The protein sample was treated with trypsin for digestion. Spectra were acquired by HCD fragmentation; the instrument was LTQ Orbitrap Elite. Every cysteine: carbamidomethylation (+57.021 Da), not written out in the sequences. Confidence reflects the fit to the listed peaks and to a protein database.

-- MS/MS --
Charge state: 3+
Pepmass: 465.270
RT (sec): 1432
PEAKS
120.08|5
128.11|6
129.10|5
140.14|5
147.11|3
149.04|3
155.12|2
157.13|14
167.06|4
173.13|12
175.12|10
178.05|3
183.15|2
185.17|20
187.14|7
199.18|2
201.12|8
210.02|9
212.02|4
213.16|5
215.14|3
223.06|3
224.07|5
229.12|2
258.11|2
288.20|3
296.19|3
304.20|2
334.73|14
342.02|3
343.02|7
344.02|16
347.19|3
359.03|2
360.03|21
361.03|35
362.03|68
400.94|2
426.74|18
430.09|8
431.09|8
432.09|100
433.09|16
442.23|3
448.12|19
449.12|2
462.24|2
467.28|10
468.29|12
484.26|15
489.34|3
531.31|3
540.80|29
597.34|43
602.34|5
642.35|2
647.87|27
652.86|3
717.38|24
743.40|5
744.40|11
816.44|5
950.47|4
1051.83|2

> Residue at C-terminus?
Arginine (R).

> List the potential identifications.
VTIIDNGGRPPVR
Confidence: confident, 99%

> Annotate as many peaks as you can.
173.13: a2, 175.12: y1, 201.12: b2, 296.19: b3-18, 426.74: y8^2, 468.29: y4, 484.26: y9^2, 540.80: y10^2, 597.34: y11^2, 647.87: y12^2, 950.47: y9-17

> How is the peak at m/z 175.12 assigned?
The peak at m/z 175.12 is assigned to y1, which represents the last residue (R), charge 1+.

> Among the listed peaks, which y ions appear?
y1, y4, y8, y9, y10, y11 and y12.

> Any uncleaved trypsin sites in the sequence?
None.

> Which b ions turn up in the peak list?
b2.